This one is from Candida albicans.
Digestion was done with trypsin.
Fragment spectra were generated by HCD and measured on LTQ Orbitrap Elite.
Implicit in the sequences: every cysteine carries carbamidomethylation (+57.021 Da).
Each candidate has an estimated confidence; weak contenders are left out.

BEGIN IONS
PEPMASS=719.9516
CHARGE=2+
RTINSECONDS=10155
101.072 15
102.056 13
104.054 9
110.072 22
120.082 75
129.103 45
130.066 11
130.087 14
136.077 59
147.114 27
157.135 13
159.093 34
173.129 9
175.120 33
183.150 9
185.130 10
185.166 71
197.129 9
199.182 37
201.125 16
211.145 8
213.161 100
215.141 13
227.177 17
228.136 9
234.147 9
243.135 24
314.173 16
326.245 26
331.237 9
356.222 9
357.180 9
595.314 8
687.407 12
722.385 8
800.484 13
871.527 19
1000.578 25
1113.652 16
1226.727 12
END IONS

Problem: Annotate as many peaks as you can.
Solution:
- imm. E, 102.056
- y1-H2O, 129.103
- y1-NH3, 130.087
- y1, 147.114
- a2, 185.166
- b2, 213.161
- int(IEA), 314.173
- b3, 326.245
- y3, 331.237
- int(IIE), 356.222
- int(IEN), 357.180
- y6, 687.407
- y7, 800.484
- y8, 871.527
- y9, 1000.578
- y10, 1113.652
- y11, 1226.727

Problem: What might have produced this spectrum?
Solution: IVIIEAIENLALK
Conf.: 99%
Alternative assignments: none

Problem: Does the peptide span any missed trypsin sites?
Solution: There are none.

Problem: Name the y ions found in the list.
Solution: y1, y3, y6, y7, y8, y9, y10 and y11.